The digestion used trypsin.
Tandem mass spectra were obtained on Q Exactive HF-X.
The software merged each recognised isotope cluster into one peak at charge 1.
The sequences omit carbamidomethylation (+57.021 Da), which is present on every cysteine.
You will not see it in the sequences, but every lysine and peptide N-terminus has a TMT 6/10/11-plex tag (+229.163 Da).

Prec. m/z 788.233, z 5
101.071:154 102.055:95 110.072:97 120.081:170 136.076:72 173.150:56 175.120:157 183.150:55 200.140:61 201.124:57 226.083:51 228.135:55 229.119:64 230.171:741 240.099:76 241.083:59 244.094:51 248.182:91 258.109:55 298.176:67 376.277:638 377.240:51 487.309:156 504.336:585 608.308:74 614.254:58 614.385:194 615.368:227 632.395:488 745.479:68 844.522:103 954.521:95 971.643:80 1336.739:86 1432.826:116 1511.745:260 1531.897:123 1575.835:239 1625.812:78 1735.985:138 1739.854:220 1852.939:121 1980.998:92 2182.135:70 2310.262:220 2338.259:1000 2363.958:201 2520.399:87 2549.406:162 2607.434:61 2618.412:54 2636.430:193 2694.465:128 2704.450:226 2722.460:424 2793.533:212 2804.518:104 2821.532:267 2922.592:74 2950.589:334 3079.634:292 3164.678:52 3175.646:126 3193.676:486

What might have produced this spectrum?
FCALEEKCENIQKPLSSVQENIQQK
Match confidence: 0.99

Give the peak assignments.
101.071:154 [Imm-Q] 102.055:95 [Imm-E] 110.072:97 [n/a] 120.081:170 [Imm-F] 136.076:72 [n/a] 173.150:56 [n/a] 175.120:157 [n/a] 183.150:55 [n/a] 200.140:61 [internal-NI-CO] 201.124:57 [internal-LS] 226.083:51 [internal-EN-H2O] 228.135:55 [internal-NI] 229.119:64 [n/a] 230.171:741 [intact tag] 240.099:76 [internal-QE-H2O] 241.083:59 [n/a] 244.094:51 [internal-EN] 248.182:91 [n/a] 258.109:55 [internal-QE] 298.176:67 [internal-PLS] 376.277:638 [y1] 377.240:51 [b1] 487.309:156 [y2-NH3] 504.336:585 [y2] 608.308:74 [b3] 614.254:58 [n/a] 614.385:194 [y3-H2O] 615.368:227 [y3-NH3] 632.395:488 [y3] 745.479:68 [y4] 844.522:103 [n/a] 954.521:95 [n/a] 971.643:80 [n/a] 1336.739:86 [b7] 1432.826:116 [n/a] 1511.745:260 [n/a] 1531.897:123 [n/a] 1575.835:239 [n/a] 1625.812:78 [b9] 1735.985:138 [n/a] 1739.854:220 [b10] 1852.939:121 [b11] 1980.998:92 [b12] 2182.135:70 [n/a] 2310.262:220 [a13] 2338.259:1000 [b13] 2363.958:201 [n/a] 2520.399:87 [n/a] 2549.406:162 [n/a] 2607.434:61 [n/a] 2618.412:54 [b16-NH3] 2636.430:193 [n/a] 2694.465:128 [a17] 2704.450:226 [b17-H2O] 2722.460:424 [b17] 2793.533:212 [a18] 2804.518:104 [b18-NH3] 2821.532:267 [b18] 2922.592:74 [n/a] 2950.589:334 [n/a] 3079.634:292 [n/a] 3164.678:52 [n/a] 3175.646:126 [b21-NH3] 3193.676:486 [n/a]

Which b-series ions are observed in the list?
b1, b3, b7, b9, b10, b11, b12, b13, b17 and b18.

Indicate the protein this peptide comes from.
Kinesin-like protein KIF11 (KIF11, P52732), residues 733 to 757.

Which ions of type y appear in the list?
y1, y2, y3 and y4.

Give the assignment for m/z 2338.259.
m/z 2338.259 is assigned as b13, that is, the first 13 residues (FCALEEKCENIQK), charge 1+.